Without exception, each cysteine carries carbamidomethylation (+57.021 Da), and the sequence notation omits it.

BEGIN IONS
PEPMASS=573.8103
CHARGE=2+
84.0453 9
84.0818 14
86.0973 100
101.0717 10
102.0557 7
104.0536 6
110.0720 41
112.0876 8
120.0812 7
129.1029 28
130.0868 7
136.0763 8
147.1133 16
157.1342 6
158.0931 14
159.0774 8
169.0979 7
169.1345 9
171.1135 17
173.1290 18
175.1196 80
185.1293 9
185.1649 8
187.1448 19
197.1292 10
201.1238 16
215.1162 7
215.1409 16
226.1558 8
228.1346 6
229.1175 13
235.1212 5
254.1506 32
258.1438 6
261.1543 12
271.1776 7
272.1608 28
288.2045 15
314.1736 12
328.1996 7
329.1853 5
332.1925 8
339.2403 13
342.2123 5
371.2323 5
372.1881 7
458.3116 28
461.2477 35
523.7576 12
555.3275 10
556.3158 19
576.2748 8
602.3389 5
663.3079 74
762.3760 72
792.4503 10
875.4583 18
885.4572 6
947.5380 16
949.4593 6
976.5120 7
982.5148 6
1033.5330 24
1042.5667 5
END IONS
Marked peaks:
86.10	L/I immonium
175.12	y1
663.31	y6
762.38	y7
461.25	y4
254.15	b3-H2O
272.16	b3
1033.53	y10
187.14	TL-CO internal
875.46	y8
171.11	b2
215.14	TL internal
158.09	y1-NH3
197.13	TL-H2O internal
101.07	Q immonium
84.05	Q-NH3 immonium
576.27	y5
112.09	R-NH3 immonium
159.08	GT internal
976.51	y9
371.23	GTLV internal
Best hit: IGTLVSDQGTR
Reliability: 0.99
Molecular formula: C47H83N15O18
Monoisotopic mass: 1145.6041 Da
Precursor error: +1.7 ppm
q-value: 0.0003
Taxon: Streptomyces rimosus
Order not shown by the fragments: Q8-T10

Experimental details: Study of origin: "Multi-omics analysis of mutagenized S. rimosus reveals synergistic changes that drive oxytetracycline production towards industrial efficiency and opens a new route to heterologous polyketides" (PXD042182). Source organism: Streptomyces rimosus subsp. rimosus. Conditions of this sample: material: cells. Protease used: trypsin. The instrument was Q Exactive HF. Peaks come from MaxQuant's processed lists, in which most multiply charged fragments are given as 1+.